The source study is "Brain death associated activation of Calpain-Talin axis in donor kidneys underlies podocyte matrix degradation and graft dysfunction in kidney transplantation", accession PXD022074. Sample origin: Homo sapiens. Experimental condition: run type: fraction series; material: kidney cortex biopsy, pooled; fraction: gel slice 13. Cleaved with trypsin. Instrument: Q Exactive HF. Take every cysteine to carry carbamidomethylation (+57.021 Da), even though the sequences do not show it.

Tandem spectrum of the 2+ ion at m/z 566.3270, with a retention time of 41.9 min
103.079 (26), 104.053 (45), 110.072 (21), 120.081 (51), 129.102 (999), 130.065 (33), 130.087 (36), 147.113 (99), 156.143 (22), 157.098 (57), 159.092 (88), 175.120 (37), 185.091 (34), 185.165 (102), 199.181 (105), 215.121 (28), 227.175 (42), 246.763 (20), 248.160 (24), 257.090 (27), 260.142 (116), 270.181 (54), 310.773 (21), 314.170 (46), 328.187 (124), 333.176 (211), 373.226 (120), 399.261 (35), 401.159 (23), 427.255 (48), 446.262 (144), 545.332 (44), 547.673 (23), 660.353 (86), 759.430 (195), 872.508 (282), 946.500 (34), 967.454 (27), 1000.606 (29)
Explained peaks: 104.053 -> imm. M, 129.102 -> y1-H2O, 130.087 -> y1-NH3, 147.113 -> y1, 260.142 -> b2, 270.181 -> internal VIG, 314.170 -> internal VDV, 328.187 -> internal IVD, 333.176 -> y3, 373.226 -> b3, 427.255 -> internal IVDV, 446.262 -> y4, 545.332 -> y5, 660.353 -> y6, 759.430 -> y7, 872.508 -> y8, 1000.606 -> y9
Call: MKIVDVIGEK (99%)
Modifications: none
Chemical formula: C50H90N12O15S
Calculated mass: 1130.6369 Da
Error: +2.2 ppm
Cleavages seen: 8 of 9
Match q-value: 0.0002
Protein: cAMP-dependent protein kinase type II-alpha regulatory subunit (PRKAR2A, P13861)
Protein positions: 271-280
Taxon: Homo sapiens
Residues whose order the peaks leave open: G8-E9